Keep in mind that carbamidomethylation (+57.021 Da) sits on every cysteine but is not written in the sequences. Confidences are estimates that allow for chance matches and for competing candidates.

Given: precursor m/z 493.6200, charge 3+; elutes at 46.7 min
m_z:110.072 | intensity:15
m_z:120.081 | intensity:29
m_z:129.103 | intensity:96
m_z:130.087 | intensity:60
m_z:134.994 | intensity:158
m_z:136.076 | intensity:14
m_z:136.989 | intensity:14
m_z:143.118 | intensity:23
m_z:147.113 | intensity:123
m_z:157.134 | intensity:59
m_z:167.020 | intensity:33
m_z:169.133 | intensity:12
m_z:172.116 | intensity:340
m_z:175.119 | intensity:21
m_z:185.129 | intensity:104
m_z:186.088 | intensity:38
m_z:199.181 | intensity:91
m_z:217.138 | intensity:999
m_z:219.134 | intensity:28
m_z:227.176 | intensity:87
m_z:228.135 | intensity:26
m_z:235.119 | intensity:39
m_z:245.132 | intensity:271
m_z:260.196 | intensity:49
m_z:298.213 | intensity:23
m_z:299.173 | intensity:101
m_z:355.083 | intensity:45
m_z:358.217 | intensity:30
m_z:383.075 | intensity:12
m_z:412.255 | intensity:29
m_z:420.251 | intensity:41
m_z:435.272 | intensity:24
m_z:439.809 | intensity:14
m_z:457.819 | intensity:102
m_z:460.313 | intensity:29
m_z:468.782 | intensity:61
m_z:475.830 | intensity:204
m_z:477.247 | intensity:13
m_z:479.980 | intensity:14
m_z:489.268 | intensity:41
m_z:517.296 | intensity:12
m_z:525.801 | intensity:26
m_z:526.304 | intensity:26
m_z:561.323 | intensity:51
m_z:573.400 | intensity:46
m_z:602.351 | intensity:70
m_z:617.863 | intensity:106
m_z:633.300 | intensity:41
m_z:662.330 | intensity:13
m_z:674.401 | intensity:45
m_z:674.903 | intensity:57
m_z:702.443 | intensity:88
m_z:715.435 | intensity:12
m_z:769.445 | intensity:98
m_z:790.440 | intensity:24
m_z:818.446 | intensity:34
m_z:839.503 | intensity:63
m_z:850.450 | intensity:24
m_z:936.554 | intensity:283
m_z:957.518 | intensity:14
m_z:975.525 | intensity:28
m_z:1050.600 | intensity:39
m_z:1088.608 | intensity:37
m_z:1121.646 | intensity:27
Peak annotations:
- 147.113: y1 +K
- 260.196: y2 +L
- 460.313: y4 +SL
- 573.400: y5 +L
- 702.443: y6 +E
- 839.503: y7 +H
- 420.251: y7^2+
- 936.554: y8 +P
- 468.782: y8^2+
- 1050.600: y9 +N
- 525.801: y9^2+
- 1121.646: y10 +A
- 561.323: y10^2+
- 617.863: y11^2+ +L
- 674.401: y12^2+ +L
- 245.132: b2 +ML
- 358.217: b3 +L
- 129.103: y1-18
- 130.087: y1-17
- 517.296: y9-17^2+
- 217.138: a2
- 157.134: int. LA-28
- 185.129: int. LA
- 186.088: int. AN
- 199.181: int. LL-28
- 227.176: int. LL
- 235.119: int. PH
- 298.213: int. LLA
- 299.173: int. LAN
- 412.255: int. LLAN
- 477.247: int. PHEL
- 110.072: imm H
- 526.304: y9^2+ M+1
- 674.903: y12^2+ M+1
Interpretation: MLLANPHELSLLK
P(correct): 99%
Close rivals: n/a
Modifications: none; Chemical formula: C67H115N17O18S; Monoisotopic mass: 1477.8327 Da; Error: +3.7 ppm; Bonds covered: 11 of 12; Organism: Homo sapiens; Precursor neutral mass: 1477.838 Da; Order not shown by the fragments: S10-L11

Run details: The specimen is from Homo sapiens. Dissociation method: HCD.